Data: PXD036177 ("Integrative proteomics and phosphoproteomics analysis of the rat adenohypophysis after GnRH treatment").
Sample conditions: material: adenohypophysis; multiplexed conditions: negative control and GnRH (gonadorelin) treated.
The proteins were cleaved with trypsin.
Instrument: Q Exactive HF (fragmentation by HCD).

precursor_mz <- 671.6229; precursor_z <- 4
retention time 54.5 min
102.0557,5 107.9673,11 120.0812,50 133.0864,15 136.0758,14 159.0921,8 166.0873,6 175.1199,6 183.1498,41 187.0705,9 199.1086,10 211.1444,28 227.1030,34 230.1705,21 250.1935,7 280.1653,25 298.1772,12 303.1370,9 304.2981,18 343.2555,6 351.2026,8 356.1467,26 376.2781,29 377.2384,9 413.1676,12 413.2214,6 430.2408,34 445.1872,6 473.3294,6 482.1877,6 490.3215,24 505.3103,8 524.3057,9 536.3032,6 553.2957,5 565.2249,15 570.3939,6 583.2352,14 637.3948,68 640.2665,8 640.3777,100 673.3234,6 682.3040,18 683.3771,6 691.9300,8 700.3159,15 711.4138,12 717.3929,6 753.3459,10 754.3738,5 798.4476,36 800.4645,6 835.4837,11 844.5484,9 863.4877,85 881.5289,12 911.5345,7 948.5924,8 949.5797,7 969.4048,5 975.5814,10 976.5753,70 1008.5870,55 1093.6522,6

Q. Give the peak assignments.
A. y1+ (175.1199), y4+ (430.2408), y6+ (640.3777), y7+ (711.4138), y8+ (798.4476), y9+ (911.5345), y10+ (1008.5870), b1+ (377.2384), b2+ (490.3215), b3+ (637.3948), b5+ (863.4877), b6+ (976.5753), y4-NH3+ (413.2214), internal-LP-CO (183.1498), internal-EG (187.0705), internal-PT (199.1086), internal-LP (211.1444), internal-PE (227.1030), internal-TVP-H2O (280.1653), internal-TVP (298.1772), internal-PEE (356.1467), internal-PEEG (413.1676), Imm-E (102.0557), Imm-F (120.0812), whole tag (230.1705)

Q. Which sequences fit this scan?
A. [+229.1629]-FLFPELPEEGSTVPLSAPLPTGR (almost certain, 99%)